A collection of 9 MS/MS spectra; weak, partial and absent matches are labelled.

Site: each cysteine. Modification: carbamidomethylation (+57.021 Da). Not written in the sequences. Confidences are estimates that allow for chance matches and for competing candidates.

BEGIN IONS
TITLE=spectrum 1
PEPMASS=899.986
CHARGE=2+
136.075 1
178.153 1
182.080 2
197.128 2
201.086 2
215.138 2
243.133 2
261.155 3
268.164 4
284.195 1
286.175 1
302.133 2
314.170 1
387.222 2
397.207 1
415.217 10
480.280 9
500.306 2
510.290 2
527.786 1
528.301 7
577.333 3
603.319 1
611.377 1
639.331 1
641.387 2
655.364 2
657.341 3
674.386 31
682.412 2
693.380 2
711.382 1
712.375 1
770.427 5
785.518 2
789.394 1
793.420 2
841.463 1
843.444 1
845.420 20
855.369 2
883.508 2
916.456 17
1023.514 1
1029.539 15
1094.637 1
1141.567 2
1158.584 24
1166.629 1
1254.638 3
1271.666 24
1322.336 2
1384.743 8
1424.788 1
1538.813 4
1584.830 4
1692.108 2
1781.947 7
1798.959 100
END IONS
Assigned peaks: y2 = 261.155 | y5 = 603.319 | y8 = 845.420 | y9 = 916.456 | y10 = 1029.539 | y11 = 1158.584 | y12 = 1271.666 | y13 = 1384.743 | y15 = 1584.830 | y16 2+ = 843.444 | b2 = 215.138 | b3 = 286.175 | b4 = 415.217 | b5 = 528.301 | b6 = 641.387 | b7 = 770.427 | b8 = 883.508 | b15 = 1538.813 | y12-NH3 = 1254.638 | b2-H2O = 197.128 | b3-H2O = 268.164 | b4-H2O = 397.207 | b5-H2O = 510.290 | a4 = 387.222 | a5 = 500.306 | precursor = 1798.959 | internal AE = 201.086 | internal EI = 243.133 | internal TAE = 302.133 | internal AEI = 314.170
Call: LTAEILELAGNAARDNK - 99%

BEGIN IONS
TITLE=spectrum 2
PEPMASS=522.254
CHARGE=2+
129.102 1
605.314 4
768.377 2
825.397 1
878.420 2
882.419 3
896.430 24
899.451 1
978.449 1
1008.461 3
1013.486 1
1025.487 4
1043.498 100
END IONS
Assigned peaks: y8 = 899.451 | b9 = 878.420 | y5-NH3 = 605.314 | y6-NH3 = 768.377 | y7-NH3 = 825.397 | y8-NH3 = 882.419 | precursor = 1043.498
Call: GSGGYGSRRF - 60%; or none of these - 40%

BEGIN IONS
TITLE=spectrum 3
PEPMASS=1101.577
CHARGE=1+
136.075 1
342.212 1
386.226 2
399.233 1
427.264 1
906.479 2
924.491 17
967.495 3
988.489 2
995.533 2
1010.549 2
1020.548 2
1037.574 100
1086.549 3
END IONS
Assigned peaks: b8-CH4SO = 906.479 | precursor-CH4SO = 1037.574 | imm. Y = 136.075
Call: YAVGYM(ox)LRL - 60%; or none of these - 40%

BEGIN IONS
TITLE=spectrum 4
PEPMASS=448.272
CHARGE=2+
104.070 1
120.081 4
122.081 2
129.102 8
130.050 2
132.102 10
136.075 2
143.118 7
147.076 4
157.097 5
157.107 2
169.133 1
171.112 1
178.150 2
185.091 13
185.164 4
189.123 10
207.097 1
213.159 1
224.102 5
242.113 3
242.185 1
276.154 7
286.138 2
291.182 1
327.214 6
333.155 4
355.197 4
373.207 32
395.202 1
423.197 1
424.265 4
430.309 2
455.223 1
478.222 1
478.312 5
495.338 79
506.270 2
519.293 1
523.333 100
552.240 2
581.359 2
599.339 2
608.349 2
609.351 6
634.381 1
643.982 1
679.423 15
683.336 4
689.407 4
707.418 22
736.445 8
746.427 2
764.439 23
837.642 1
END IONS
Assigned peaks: y1 = 132.102 | y2 = 189.123 | y3 = 276.154 | y4 = 373.207 | b3 = 327.214 | b4 = 424.265 | b5 = 523.333 | b7 = 707.418 | b8 = 764.439 | y2-H2O = 171.112 | y4-H2O = 355.197 | b7-H2O = 689.407 | b8-H2O = 746.427 | a5 = 495.338 | a7 = 679.423 | a8 = 736.445 | internal PS-CO = 157.097 | internal PS = 185.091 | internal PSG-H2O = 224.102 | internal PSG = 242.113
Call: RLGPVPSGL - 99%

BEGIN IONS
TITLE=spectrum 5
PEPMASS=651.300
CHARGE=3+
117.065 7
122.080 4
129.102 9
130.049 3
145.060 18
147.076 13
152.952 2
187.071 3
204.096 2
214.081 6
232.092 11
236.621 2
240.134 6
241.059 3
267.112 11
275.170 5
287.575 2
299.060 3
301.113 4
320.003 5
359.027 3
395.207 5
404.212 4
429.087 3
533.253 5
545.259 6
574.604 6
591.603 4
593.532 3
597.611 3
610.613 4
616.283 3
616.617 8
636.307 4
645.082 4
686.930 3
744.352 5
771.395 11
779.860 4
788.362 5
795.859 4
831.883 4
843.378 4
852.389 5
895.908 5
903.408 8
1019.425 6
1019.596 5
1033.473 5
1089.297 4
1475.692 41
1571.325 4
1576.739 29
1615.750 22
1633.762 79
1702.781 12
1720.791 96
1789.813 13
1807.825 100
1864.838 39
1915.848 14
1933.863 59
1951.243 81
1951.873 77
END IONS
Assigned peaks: y1 = 147.076 | y2 = 275.170 | y3 = 404.212 | y4 = 533.253 | y6 2+ = 395.207 | y8 = 1033.473 | y12 = 1475.692 | y13 = 1576.739 | y14 = 1633.762 | y15 = 1720.791 | y16 = 1807.825 | y17 = 1864.838 | b2 = 145.060 | b3 = 232.092 | b17 2+ = 903.408 | y1-NH3 = 130.049 | y6-H2O = 771.395 | y10-H2O 2+ = 636.307 | y13-H2O 2+ = 779.860 | y14-H2O = 1615.750 | y15-H2O = 1702.781 | y15-NH3 2+ = 852.389 | y16-H2O = 1789.813 | y16-NH3 2+ = 895.908 | b3-H2O = 214.081 | b4-H2O = 301.113 | a2 = 117.065 | a3 = 204.096 | precursor = 1951.873 | internal GE = 187.071
Call: SGSSGTGEQKEDQKEEKQ - 99%

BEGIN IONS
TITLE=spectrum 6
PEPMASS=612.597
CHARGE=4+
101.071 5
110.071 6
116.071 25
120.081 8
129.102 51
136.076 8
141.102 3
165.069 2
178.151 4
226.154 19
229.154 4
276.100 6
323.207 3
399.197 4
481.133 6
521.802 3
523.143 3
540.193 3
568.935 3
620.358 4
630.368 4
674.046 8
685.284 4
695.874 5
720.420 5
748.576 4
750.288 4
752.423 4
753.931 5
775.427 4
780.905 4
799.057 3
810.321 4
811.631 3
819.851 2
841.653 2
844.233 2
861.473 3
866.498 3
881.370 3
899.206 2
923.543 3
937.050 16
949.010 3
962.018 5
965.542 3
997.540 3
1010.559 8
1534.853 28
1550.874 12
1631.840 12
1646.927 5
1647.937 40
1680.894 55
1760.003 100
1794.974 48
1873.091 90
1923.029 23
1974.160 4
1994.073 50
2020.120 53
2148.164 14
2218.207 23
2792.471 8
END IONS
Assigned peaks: y1 = 116.071 | y2 = 229.154 | b2 = 226.154 | b3 = 323.207 | b14 2+ = 775.427 | b15 = 1646.927 | b16 = 1760.003 | b17 = 1873.091 | b17 2+ = 937.050 | b18 = 2020.120 | b18 2+ = 1010.559 | b18 3+ = 674.046 | b19 = 2148.164 | internal M(ox)Q = 276.100 | imm. Q = 101.071
Call: PKPPKPVSKMRMATPLLM(ox)QALP - 85%; or none of these - 15%

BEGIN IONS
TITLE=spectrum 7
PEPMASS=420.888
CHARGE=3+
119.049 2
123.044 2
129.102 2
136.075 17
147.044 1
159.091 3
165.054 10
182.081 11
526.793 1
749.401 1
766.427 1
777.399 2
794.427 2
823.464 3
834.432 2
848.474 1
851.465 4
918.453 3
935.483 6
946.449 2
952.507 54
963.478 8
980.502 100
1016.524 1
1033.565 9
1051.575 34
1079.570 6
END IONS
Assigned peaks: y1 = 182.081 | b9 = 851.465 | b10 = 980.502 | b11 = 1079.570 | b9-NH3 = 834.432 | b10-NH3 = 963.478 | a9 = 823.464 | a10 = 952.507 | a11 = 1051.575 | imm. Y = 136.075
Call: LPEGVANGIEVY - 75%; or none of these - 25%

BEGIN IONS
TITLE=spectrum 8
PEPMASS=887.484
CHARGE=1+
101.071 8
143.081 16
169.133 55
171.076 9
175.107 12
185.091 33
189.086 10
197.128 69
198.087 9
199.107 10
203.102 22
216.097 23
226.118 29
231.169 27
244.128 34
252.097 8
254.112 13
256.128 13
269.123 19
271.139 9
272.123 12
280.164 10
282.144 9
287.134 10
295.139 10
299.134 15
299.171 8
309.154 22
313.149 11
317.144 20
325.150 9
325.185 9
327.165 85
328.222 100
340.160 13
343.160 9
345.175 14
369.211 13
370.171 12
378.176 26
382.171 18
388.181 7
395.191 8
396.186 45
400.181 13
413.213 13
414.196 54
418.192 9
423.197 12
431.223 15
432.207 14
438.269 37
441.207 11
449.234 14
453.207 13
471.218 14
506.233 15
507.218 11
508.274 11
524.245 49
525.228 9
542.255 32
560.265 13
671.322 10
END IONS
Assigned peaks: y2 = 231.169 | y3 = 328.222 | b2 = 143.081 | b3 = 244.128 | b4 = 345.175 | b5 = 432.207 | b6 = 560.265 | y4-H2O = 438.269 | b4-H2O = 327.165 | b5-H2O = 414.196 | b6-H2O = 542.255 | internal SQP-H2O = 295.139 | internal TSQ-H2O = 299.134 | internal SQP = 313.149 | internal TSQ = 317.144 | internal QPV = 325.185 | internal TTSQ = 418.192 | imm. Q = 101.071
Call: AATTSQPVL - 95%

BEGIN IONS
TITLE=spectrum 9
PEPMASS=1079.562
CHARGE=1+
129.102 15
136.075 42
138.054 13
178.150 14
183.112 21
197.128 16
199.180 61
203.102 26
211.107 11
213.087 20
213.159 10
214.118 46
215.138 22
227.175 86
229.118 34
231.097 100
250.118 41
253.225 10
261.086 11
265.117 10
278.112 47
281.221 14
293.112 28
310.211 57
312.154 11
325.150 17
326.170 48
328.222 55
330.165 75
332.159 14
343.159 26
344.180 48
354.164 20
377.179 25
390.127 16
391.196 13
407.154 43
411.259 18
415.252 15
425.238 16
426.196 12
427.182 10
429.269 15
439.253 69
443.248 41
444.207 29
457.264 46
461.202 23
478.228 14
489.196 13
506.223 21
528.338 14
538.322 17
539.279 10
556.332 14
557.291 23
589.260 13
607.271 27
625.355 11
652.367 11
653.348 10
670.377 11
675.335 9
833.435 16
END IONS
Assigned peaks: b2 = 227.175 | b3 = 328.222 | b4 = 457.264 | b5 = 556.332 | b6 = 670.377 | b7 = 833.435 | y2-H2O = 229.118 | y4-H2O = 506.223 | b4-H2O = 439.253 | b5-H2O = 538.322 | b6-H2O = 652.367 | b6-NH3 = 653.348 | a2 = 199.180 | a4 = 429.269 | a5 = 528.338 | internal TEV-H2O = 312.154 | internal EVN-H2O = 325.150 | internal LTE-H2O = 326.170 | internal TEV = 330.165 | internal EVN = 343.159 | internal LTE = 344.180 | internal VNY = 377.179 | internal NYE = 407.154 | internal LTEV = 443.248 | internal TEVN = 444.207 | imm. Y = 136.075
Call: ILTEVNYEV - 90%

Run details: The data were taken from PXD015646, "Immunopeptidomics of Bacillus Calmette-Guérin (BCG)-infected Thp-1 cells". Sample preparation did not include digestion with a protease. Recorded on Orbitrap Fusion Lumos.